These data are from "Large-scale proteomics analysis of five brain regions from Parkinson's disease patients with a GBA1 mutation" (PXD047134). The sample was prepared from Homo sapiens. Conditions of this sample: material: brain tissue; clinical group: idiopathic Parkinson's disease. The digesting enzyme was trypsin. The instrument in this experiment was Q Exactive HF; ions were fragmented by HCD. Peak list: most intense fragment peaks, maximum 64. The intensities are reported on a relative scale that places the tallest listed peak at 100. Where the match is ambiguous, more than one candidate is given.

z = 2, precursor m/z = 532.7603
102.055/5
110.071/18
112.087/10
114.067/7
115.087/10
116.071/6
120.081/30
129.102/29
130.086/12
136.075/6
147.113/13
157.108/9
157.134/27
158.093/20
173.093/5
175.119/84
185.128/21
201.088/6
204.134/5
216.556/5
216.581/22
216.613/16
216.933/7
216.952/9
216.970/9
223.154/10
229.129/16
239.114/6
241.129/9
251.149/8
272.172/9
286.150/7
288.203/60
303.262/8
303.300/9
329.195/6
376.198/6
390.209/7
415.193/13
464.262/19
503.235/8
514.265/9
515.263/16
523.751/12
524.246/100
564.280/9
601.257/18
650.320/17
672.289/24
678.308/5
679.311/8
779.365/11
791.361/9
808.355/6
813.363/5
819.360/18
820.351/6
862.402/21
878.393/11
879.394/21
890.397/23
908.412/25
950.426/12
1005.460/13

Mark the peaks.
175.119: y1 +R; 464.262: y4 +AFA; 650.320: y6 +GE; 779.365: y7 +E; 908.412: y8 +E; 286.150: b2 +RE; 415.193: b3 +E; 601.257: b5 +GE; 672.289: b6 +A; 819.360: b7 +F; 890.397: b8 +A; 157.108: y1-H2O; 158.093: y1-NH3; 229.129: y2-NH3; 376.198: y3-NH3; 791.361: a7; 862.402: a8; 523.751: parent-H2O++; 524.246: parent-NH3++; 173.093: int. EA-CO; 201.088: int. EA; 102.055: immonium E; 112.087: immonium R-NH3; 120.081: immonium F

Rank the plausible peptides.
REEGEAFAR 0.99

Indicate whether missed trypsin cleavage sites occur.
Yes: after R1 (1 in all).

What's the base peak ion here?
The peak at m/z 524.246 belongs to parent-NH3++, i.e. the whole peptide after loss of ammonia.

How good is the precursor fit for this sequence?
A theoretical m/z of 532.7596 puts the error at +1.3 ppm.